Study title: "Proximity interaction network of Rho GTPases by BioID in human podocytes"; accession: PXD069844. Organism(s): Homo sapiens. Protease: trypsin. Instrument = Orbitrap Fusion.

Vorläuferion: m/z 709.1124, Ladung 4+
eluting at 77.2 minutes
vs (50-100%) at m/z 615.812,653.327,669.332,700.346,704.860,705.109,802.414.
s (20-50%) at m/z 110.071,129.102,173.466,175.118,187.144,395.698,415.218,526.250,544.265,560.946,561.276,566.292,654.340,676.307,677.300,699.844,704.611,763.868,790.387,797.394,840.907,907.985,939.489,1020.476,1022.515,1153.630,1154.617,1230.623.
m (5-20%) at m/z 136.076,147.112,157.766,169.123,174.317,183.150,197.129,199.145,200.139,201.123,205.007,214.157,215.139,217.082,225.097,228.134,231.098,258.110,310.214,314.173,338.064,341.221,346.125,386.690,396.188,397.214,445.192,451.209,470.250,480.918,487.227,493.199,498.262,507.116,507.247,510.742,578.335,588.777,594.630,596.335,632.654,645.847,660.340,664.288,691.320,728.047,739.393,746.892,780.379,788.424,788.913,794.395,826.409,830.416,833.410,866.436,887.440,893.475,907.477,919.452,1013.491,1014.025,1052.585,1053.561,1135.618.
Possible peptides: {"VTRPQELDLTHQGQPITEHSYLDR": "98%"}
Molecular formula: C122H193N37O41 | Calculated mass: 2832.4155 Da | Precursor mass error: +1.8 ppm | Explained intensity: 54% | Backbone bonds with an ion: 12 of 23 | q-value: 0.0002 | Protein's organism: Homo sapiens
Fragment matches: y1+ +R at 175.118 | y4+ +YLD at 566.292 | y5+ +S at 653.327 | y6+ +H at 790.387 | y6++ at 395.698 | y8+ +TE at 1020.476 | y8++ at 510.742 | y10+ +PI at 1230.623 | y10++ at 615.812 | y14++ at 840.907 | y14+++ at 560.946 | y15+++ +T at 594.630 | y21+++ at 826.409 | b2+ +VT at 201.123 | b8+ at 939.489 | b8++ at 470.250 | b9+ +L at 1052.585 | b10+ +T at 1153.630 | b11++ +H at 645.847 | b14++ +QGQ at 802.414 | b16++ +PI at 907.477 | b18++ +TE at 1022.515 | y6-H2O++ at 386.690 | y7-H2O++ at 451.209 | y12-NH3++ at 699.844 | y13-NH3++ at 763.868 | b10-H2O+ at 1135.618 | b18-NH3++ at 1014.025 | precursor-H2O++++ at 704.611 | precursor-NH3++++ at 704.860 | int(LT-CO) at 187.144 | int(LT-H2O) at 197.129 | int(LT) at 215.139 | int(HS) at 225.097 | int(TE) at 231.098 | int(QE) at 258.110 | imm(H) at 110.071 | imm(Y) at 136.076 | y14+++ isotope at 561.276 | precursor-NH3++++ isotope at 705.109 | b16++ isotope at 907.985